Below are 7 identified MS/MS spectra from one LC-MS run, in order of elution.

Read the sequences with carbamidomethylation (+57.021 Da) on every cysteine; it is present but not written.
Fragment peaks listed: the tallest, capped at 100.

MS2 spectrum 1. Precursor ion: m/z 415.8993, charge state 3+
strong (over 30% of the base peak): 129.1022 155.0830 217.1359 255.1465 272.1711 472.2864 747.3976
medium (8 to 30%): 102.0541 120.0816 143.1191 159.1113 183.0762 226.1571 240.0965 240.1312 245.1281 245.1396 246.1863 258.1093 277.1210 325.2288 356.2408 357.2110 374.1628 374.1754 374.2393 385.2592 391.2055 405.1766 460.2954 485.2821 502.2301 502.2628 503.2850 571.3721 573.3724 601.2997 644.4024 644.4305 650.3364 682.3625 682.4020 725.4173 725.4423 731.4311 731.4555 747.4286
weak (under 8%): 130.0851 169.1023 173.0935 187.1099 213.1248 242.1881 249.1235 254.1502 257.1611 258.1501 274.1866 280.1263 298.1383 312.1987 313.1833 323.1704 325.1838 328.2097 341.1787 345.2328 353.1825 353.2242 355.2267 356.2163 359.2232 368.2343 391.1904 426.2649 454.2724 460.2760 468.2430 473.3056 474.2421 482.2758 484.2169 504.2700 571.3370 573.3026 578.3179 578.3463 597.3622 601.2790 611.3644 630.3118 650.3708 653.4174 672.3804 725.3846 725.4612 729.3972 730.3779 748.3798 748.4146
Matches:
1. EAGLKPFEQVK (prob. 99%)
Molecular formula: C57H92N14O17 | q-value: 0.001 | Measured neutral mass: 1244.676 Da
Ions assigned: 129.1022 [y1-H2O] | 747.3976 [y6] | 120.0816 [imm(F)] | 183.0762 [b2-H2O] | 503.2850 [y4] | 102.0541 [a1] | 258.1093 [b3] | 357.2110 [y3-NH3] | 240.0965 [b3-H2O] | 650.3364 [y5] | 485.2821 [y4-H2O] | 246.1863 [y2] | 374.2393 [y3] | 130.0851 [y1-NH3] | 173.0935 [a2] | 729.3972 [y6-H2O] | 482.2758 [b5-NH3] | 725.3846 [b7-H2O] | 353.1825 [b4-H2O] | 578.3179 [b6-H2O] | 730.3779 [y6-NH3]

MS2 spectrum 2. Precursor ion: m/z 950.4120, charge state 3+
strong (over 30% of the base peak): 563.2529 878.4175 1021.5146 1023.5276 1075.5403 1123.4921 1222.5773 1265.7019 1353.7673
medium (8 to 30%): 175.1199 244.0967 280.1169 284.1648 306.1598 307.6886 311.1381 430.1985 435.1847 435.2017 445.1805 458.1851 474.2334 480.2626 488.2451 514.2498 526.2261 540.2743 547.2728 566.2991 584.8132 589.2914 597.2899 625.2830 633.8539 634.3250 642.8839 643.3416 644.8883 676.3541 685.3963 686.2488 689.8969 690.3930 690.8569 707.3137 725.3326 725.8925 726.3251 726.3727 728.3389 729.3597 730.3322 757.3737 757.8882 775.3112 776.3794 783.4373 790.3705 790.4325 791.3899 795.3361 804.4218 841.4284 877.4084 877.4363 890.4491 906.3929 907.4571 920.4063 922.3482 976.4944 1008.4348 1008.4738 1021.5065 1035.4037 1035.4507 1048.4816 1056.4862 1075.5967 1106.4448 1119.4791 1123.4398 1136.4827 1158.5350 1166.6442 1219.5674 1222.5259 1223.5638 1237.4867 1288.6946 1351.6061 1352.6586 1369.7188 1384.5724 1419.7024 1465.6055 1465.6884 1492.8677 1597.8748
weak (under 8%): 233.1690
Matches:
1. EAQNTCAM(+15.99)LTTFNEVDMSNIQEMR (prob. 99%)
Molecular formula: C114H185N33O44S4 | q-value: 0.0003 | Measured neutral mass: 2848.214 Da
Ions assigned: 1123.4921 [y9] | 563.2529 [y4] | 1222.5773 [y10] | 435.2017 [y3] | 1136.4827 [b10] | 676.3541 [y5] | 1008.4738 [y8] | 877.4084 [y7] | 1351.6061 [y11] | 311.1381 [b3-H2O] | 922.3482 [b8] | 1223.5638 [y10 iso1] | 306.1598 [y2] | 526.2261 [b5-H2O] | 790.3705 [y6] | 1465.6055 [y12] | 775.3112 [b7] | 1035.4037 [b9] | 1119.4791 [b10-NH3] | 1384.5724 [b12] | 1237.4867 [b11] | 175.1199 [y1] | 430.1985 [y7-H2O^2] | 686.2488 [b6-H2O] | 1106.4448 [y9-NH3] | 458.1851 [internal NEVD]

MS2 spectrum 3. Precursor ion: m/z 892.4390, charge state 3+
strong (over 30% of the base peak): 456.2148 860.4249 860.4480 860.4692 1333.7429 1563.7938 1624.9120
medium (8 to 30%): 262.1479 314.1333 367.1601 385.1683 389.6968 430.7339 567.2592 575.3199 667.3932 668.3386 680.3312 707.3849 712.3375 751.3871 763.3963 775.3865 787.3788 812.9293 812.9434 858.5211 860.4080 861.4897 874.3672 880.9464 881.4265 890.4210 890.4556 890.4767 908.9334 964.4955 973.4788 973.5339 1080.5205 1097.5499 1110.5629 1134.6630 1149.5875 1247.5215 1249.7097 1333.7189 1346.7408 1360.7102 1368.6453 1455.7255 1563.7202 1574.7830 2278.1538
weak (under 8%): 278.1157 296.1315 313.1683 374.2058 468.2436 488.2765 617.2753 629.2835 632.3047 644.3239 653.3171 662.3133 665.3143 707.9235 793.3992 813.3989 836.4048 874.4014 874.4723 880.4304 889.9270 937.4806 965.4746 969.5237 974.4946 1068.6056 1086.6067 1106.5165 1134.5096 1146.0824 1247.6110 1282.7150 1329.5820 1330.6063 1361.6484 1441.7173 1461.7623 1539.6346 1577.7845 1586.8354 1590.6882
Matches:
1. DPTAAPYVFHDDPYLIPTSALESR (prob. 99%)
Molecular formula: C122H179N29O39 | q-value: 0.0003 | Measured neutral mass: 2674.295 Da
Ions assigned: 860.4480 [y8] | 456.2148 [b5] | 1346.7408 [y12] | 314.1333 [b3] | 367.1601 [b4-H2O] | 385.1683 [b4] | 262.1479 [y2] | 973.5339 [y9] | 430.7339 [y8^2] | 1110.5629 [y19^2] | 1249.7097 [y11] | 575.3199 [y5] | 763.3963 [y7] | 1086.6067 [y10] | 1146.0824 [y20^2] | 296.1315 [b3-H2O] | 1329.5820 [b12] | 374.2058 [internal PYL] | 1330.6063 [b12 iso1] | 1068.6056 [y10-H2O] | 1461.7623 [y13] | 644.3239 [y6-H2O] | 665.3143 [b12^2]

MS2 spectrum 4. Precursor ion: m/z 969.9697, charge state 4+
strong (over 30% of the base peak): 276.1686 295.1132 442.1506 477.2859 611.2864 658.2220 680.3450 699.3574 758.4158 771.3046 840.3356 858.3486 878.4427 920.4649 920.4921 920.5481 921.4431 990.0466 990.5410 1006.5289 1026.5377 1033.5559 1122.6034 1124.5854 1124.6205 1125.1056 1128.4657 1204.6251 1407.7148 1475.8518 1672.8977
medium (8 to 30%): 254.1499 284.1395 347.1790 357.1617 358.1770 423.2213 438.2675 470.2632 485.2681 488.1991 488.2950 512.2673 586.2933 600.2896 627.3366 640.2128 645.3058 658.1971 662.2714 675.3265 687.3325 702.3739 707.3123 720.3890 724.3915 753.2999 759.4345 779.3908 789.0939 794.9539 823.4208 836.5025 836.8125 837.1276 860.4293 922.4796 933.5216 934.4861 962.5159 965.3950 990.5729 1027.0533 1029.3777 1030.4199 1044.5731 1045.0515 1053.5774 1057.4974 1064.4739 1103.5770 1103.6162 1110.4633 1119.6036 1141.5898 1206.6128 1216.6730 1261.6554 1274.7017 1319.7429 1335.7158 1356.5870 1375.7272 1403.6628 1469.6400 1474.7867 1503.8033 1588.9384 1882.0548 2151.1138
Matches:
1. M(+15.99)FM(+15.99)SELSGNVIDICPVGALTSKPYAFTARPWETR (prob. 90%)
Molecular formula: C172H266N44O52S3 | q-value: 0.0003 | Measured neutral mass: 3875.850 Da
Ions assigned: 771.3046 [b6] | 658.2220 [b5] | 442.1506 [b3] | 1128.4657 [b10] | 1026.5377 [y18^2] | 295.1132 [b2] | 1125.1056 [y20^2 iso1] | 858.3486 [b7] | 699.3574 [y11^2] | 276.1686 [y2] | 840.3356 [b7-H2O] | 1204.6251 [y21^2] | 1124.5854 [y20^2] | 640.2128 [b5-H2O] | 1027.0533 [y18^2 iso1] | 1356.5870 [b12] | 438.2675 [internal PVGAL] | 1029.3777 [b9] | 962.5159 [y16^2] | 1110.4633 [b10-H2O] | 753.2999 [b6-H2O] | 1064.4739 [b10-CH4SO] | 254.1499 [internal PVG] | 965.3950 [b9-CH4SO] | 1469.6400 [b13] | 358.1770 [internal SGNV] | 2151.1138 [y19] | 707.3123 [b6-CH4SO] | 357.1617 [internal CPV]

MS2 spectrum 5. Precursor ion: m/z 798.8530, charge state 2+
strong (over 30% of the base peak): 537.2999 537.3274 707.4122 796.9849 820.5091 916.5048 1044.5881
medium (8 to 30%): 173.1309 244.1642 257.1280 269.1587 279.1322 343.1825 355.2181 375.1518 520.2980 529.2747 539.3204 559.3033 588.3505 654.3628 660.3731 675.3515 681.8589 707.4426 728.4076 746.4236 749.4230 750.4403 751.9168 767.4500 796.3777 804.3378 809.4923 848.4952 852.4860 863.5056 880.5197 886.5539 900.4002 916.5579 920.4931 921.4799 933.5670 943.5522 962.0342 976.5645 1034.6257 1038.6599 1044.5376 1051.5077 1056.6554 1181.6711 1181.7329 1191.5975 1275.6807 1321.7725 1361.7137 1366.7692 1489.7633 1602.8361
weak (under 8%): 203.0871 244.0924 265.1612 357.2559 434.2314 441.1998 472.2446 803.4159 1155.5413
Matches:
1. GETSGNESDAEYLPK (prob. 90%)
Molecular formula: C66H101N17O29 | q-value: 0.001 | Measured neutral mass: 1595.691 Da
Ions assigned: 520.2980 [y4] | 244.1642 [y2] | 375.1518 [b4] | 1051.5077 [y9] | 357.2559 [y3]

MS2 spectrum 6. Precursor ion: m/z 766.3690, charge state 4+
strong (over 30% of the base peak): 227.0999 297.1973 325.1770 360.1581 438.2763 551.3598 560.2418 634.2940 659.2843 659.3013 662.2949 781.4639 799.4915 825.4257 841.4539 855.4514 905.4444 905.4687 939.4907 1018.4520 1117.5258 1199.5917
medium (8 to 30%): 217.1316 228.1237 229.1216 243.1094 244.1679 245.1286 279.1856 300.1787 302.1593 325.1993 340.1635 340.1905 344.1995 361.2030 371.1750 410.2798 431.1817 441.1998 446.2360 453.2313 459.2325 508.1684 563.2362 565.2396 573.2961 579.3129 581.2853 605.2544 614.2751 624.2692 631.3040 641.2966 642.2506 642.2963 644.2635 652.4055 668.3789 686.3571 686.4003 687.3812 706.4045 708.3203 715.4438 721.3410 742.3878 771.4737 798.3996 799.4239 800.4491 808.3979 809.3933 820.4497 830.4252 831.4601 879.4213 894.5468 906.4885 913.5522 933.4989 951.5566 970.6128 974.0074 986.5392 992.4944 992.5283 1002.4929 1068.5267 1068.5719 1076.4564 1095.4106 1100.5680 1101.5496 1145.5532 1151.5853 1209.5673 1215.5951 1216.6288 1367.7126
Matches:
1. TSNQEVPFDVPELWFGDDRPSLSPSSR (prob. 90%)
Molecular formula: C135H200N36O46 | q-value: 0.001 | Measured neutral mass: 3061.447 Da
Ions assigned: 659.3013 [b6] | 1117.5258 [b10] | 360.1581 [internal PFD] | 1199.5917 [y11-NH3] | 1018.4520 [b9] | 560.2418 [b5] | 830.4252 [y8] | 642.2506 [b6-NH3] | 1216.6288 [y11] | 245.1286 [y2-NH3] | 340.1905 [internal PEL] | 641.2966 [b6-H2O] | 1101.5496 [y10] | 631.3040 [a6] | 1145.5532 [y20-NH3^2] | 431.1817 [b4] | 344.1995 [internal VPF] | 986.5392 [y9] | 441.1998 [internal DVPE] | 446.2360 [y4]

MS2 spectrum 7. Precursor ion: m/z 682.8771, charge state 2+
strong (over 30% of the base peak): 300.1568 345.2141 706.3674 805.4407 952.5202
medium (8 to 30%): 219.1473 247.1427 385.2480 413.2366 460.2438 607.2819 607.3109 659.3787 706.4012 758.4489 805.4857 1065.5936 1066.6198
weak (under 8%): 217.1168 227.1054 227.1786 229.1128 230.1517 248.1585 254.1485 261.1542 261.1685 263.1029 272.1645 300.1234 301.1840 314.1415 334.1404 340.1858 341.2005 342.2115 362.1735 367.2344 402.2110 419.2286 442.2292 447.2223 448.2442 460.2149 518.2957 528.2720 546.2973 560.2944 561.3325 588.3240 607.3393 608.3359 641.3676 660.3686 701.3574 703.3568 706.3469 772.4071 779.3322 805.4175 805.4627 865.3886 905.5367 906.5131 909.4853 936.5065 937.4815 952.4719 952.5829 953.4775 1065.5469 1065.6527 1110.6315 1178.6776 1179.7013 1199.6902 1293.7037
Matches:
1. ADLIFVVFDPTK (prob. 99%)
Molecular formula: C66H101N13O18 | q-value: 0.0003 | Measured neutral mass: 1363.740 Da
Ions assigned: 952.5202 [y8] | 300.1568 [b3] | 345.2141 [y3] | 805.4407 [y7] | 706.3674 [y6] | 460.2438 [y4] | 413.2366 [b4] | 385.2480 [a4] | 659.3787 [b6] | 219.1473 [internal FV-CO] | 247.1427 [internal FV] | 607.3109 [y5] | 1065.5936 [y9] | 758.4489 [b7] | 248.1585 [y2] | 272.1645 [a3] | 905.5367 [b8] | 362.1735 [internal VFD] | 560.2944 [b5] | 227.1786 [internal LI] | 442.2292 [y4-H2O] | 263.1029 [internal FD] | 230.1517 [y2-H2O] | 641.3676 [b6-H2O] | 1178.6776 [y10] | 1293.7037 [y11]

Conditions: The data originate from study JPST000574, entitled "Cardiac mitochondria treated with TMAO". The sample comes from Mus musculus. The study asks whether trimethylamine N-oxide (TMAO), elevated when brown adipose tissue fails in heart failure, impairs cardiac mitochondria. Cardiac mitochondrial fractions from wild-type mice infused with TMAO or PBS were separated by SDS-PAGE; each lane was cut into 7 gel sections and each section digested and injected in duplicate. Sample conditions: run type: fraction series; material: cardiac mitochondria; extract: SDS-PAGE in-gel tryptic digest. The peptides result from digestion with trypsin. The mass spectrometer used for acquisition was TripleTOF 5600.